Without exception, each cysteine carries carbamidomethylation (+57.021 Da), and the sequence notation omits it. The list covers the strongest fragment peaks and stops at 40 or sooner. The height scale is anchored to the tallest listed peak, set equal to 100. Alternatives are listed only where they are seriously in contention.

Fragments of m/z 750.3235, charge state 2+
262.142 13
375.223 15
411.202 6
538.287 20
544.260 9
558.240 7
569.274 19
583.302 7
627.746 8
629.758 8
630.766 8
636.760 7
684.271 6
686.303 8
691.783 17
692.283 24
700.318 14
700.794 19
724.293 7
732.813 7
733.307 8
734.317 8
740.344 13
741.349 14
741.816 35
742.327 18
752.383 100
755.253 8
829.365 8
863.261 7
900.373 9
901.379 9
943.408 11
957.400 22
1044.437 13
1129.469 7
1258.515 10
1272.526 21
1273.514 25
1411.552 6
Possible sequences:
  VQNNSGCSDYLDK, probability 99%
PTMs: only the fixed ones
Molecular formula: C60H94N18O25S
Mass error: -2.2 ppm
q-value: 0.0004
Measured neutral mass: 1498.632 Da
Residues the ladder does not order: S8-D9, D12-K13
Annotation:
262.142 → y2
375.223 → y3
538.287 → y4
627.746 → y11-H2O^2+
636.760 → y11^2+
691.783 → y12-H2O^2+
692.283 → y12-NH3^2+
700.794 → y12^2+
740.344 → y6
741.816 → precursor-NH3^2+
900.373 → y7
901.379 → y7 13C
957.400 → y8
1044.437 → y9
1272.526 → y11

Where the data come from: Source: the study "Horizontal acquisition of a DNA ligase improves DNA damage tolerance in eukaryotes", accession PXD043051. Sample organism: Adineta vaga. The sample: material: whole animal soluble protein extract. Digestion of the proteins employed trypsin. Which instrument? timsTOF Pro.